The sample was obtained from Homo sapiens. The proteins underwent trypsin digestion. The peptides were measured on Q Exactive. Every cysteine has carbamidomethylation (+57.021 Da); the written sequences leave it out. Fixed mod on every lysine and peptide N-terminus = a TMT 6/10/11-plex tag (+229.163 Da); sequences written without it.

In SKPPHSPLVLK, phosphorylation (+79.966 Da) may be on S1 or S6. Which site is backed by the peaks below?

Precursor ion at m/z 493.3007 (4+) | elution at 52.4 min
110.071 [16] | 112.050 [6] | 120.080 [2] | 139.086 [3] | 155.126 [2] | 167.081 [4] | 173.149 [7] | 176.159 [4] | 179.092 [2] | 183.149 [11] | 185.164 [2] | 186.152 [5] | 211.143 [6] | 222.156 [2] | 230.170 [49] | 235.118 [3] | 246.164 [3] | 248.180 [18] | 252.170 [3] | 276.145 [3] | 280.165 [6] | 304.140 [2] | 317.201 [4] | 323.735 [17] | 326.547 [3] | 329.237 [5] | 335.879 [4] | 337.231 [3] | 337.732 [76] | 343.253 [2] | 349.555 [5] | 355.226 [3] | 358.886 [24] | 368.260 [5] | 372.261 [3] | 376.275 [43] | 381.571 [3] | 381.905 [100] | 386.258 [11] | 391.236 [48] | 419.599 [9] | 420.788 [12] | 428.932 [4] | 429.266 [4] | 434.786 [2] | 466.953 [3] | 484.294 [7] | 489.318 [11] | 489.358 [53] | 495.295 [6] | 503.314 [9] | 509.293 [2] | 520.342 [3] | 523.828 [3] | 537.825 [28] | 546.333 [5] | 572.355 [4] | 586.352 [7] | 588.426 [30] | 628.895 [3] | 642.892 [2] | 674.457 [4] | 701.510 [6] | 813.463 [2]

What is seen for b1 at 317.201, b2²⁺ at 337.732 and b3²⁺ at 386.258 fits S6 and does not fit S1. The answer is S6, corresponding to SKPPHS[Phospho]PLVLK.

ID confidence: confident
Ions assigned: immonium H (110.071), int. PL-CO (183.149), int. PL (211.143), intact tag (230.170), int. PH (235.118), b1 (317.201), b5³⁺ (335.879), b2²⁺ (337.732), y1 (376.275), b3²⁺ (386.258), b4²⁺ (434.786), y2 (489.358), b5²⁺ (503.314), b6-H3PO4²⁺ (537.825), b7-H3PO4²⁺ (586.352), y3 (588.426), b8-H3PO4²⁺ (642.892), b2 (674.457), y4 (701.510)